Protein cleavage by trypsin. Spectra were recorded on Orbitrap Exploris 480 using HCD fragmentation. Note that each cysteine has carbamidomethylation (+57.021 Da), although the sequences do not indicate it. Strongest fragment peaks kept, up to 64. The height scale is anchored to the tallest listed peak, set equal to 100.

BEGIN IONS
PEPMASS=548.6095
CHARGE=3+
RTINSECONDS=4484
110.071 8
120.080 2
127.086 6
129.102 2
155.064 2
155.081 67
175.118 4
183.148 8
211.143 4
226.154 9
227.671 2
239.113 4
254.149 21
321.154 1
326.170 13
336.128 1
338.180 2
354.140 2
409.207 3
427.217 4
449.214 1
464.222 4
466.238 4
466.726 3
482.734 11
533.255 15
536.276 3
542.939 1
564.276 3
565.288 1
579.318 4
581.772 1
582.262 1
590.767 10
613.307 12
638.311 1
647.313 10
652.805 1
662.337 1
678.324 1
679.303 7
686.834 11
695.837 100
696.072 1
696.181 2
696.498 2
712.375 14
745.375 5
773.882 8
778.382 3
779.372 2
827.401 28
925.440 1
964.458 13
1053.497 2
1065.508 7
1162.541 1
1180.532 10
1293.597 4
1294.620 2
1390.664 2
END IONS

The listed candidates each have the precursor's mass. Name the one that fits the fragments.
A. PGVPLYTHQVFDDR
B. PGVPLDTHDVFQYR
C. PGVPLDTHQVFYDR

B

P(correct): 0.99
Peaks accounted for: 175.118 = y1, 338.180 = y2, 466.238 = y3, 613.307 = y4, 712.375 = y5, 827.401 = y6, 964.458 = y7, 482.734 = y7++, 1065.508 = y8, 533.255 = y8++, 1180.532 = y9, 590.767 = y9++, 647.313 = y10++, 1390.664 = y11, 695.837 = y11++, 745.375 = y12++, 773.882 = y13++, 155.081 = b2, 254.149 = b3, 409.207 = b8++, 466.726 = b9++, 321.154 = y2-NH3, 449.214 = y3-NH3, 582.262 = y9-NH3++, 638.311 = y10-H2O++, 686.834 = y11-H2O++, 127.086 = a2, 226.154 = a3, 542.939 = precursor-NH3+++, 183.148 = internal PL-CO, 211.143 = internal PL, 239.113 = internal TH, 326.170 = internal PLD, 336.128 = internal DTH-H2O, 354.140 = internal DTH, 427.217 = internal PLDT, 564.276 = internal PLDTH, 679.303 = internal PLDTHD, 110.071 = imm. H, 120.080 = imm. F